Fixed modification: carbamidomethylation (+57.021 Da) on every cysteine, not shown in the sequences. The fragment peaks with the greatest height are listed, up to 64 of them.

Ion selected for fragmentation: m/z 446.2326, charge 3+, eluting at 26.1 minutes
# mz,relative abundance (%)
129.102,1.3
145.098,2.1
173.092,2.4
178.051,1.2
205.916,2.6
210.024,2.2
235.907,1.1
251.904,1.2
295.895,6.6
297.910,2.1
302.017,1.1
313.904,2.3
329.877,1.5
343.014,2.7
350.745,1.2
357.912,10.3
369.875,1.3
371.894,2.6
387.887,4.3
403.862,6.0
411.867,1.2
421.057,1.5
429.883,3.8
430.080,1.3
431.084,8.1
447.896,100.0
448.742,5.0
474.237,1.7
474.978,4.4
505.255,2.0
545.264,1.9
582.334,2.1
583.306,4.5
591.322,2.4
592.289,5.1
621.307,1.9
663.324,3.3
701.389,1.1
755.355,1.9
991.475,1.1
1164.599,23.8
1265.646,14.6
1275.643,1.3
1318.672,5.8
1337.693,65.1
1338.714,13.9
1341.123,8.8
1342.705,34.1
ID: ATGRPVYSTEQK
Posterior probability: 90%
Other contenders: none close
Modifications: none
Precursor mass error: -1.7 ppm
Bond coverage: 5 of 11
Protein match: Membrane protein insertase YidC (yidC, C3K1G2)
Position in protein: 147-158
Residues whose order the peaks leave open: G3-V6, T9-K12
Ions assigned: 505.255: y4 | 592.289: y5 +S | 755.355: y6 +Y | 1164.599: y10 | 1265.646: y11 +T | 173.092: b2 +AT | 582.334: b6 | 129.102: y1-H2O | 145.098: a2

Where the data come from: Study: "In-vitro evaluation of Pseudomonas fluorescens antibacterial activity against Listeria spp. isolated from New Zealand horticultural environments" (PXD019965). The sample was obtained from Pseudomonas fluorescens. Digestion protease: trypsin. The instrument used was TripleTOF 6600.